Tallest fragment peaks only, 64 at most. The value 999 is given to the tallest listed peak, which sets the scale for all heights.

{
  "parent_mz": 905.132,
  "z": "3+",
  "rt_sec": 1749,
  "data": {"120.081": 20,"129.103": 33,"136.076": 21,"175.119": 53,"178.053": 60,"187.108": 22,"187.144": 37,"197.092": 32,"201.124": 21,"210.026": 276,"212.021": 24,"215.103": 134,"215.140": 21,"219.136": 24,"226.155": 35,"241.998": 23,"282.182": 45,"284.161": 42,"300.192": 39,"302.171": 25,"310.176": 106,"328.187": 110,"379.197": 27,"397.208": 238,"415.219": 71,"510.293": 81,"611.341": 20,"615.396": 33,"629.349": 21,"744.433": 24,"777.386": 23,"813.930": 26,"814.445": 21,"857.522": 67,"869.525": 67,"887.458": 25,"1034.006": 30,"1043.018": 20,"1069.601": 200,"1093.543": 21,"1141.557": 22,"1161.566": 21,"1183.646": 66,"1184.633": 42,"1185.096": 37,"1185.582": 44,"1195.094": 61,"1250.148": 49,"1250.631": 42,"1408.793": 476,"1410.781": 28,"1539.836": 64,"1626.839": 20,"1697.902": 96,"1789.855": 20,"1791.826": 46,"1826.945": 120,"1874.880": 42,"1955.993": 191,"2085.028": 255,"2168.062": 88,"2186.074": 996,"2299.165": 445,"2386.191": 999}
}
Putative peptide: (+42.01)-ATLSITEEEASMPKNPDLELAQKR
Probability correct: 99%
Calculated mass: 2712.3640 Da; Intensity explained: 83%; Source protein: Proteasome (Prosome, macropain) 26S subunit, nonATPase, 6, putative (ACA1_291480, L8HJG4); Protein's organism: Acanthamoeba castellanii
Identified fragments: y1 175.119, a2 187.108, int TL-CO 187.144, b2-H2O 197.092, int LS 201.124, b2 215.103, int TL 215.140, int PK 226.155, int TLS-H2O 284.161, a3 300.192, int TLS 302.171, b3-H2O 310.176, b3 328.187, b4-H2O 397.208, b4 415.219, b5-H2O 510.293, b6-H2O 611.341, y5 615.396, b6 629.349, y6 744.433, y14++ 813.930, y7 857.522, y18-H2O++ 1034.006, y18++ 1043.018, y9 1069.601, y19++ 1093.543, y10 1183.646, y21-NH3++ 1185.096, y22++ 1250.148, y12 1408.793, y13 1539.836, y15 1697.902, y16 1826.945, y17 1955.993, y18 2085.028, y19-H2O 2168.062, y19 2186.074, y20 2299.165, y21 2386.191

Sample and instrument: The sample analysed here came from Acanthamoeba castellanii str. Neff. Experimental condition: strain: Neff; material: purified mature cyst walls. The sample was digested using trypsin.